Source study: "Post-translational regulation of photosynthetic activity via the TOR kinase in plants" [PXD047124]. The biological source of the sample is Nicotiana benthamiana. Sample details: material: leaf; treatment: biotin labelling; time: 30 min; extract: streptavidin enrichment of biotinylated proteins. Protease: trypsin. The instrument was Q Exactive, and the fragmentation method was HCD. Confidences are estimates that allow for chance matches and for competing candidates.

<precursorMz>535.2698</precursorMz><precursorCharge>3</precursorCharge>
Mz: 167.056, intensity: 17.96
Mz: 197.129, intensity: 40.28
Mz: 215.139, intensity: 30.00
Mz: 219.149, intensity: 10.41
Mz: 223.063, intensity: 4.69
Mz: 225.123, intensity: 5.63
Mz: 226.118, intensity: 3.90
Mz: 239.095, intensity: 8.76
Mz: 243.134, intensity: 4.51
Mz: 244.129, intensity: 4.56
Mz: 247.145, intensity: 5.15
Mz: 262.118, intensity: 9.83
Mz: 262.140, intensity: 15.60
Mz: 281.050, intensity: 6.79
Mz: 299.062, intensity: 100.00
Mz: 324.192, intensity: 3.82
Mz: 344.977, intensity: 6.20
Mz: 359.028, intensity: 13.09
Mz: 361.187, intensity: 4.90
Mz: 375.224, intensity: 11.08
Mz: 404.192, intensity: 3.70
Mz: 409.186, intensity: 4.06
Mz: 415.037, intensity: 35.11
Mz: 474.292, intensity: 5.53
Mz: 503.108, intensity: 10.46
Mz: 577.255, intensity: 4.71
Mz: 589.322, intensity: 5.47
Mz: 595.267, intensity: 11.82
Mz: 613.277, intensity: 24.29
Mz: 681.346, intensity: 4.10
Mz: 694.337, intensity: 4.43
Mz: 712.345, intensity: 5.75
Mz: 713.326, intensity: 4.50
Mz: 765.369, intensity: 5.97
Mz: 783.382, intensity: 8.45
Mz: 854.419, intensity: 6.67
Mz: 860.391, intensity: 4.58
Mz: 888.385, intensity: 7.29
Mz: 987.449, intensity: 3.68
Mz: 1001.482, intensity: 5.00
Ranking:
1. EIVFNFAAVDVLDK + an aluminium ion in place of three protons (+23.958 Da) (site open) (90%)
Neutral mass: 1602.788 Da
Ion assignments: 215.139: a2, 613.277: y5, 262.140: y2, 595.267: y5-H2O, 375.224: y3, 783.382: y7, 854.419: y8, 765.369: y7-H2O, 712.345: y6, 225.123: b2-H2O, 474.292: y4, 1001.482: y9, 361.187: int. VFN, 244.129: y2-H2O, 243.134: b2, 694.337: y6-H2O, 409.186: int. FNF, 324.192: b3-H2O, 404.192: int. NFAA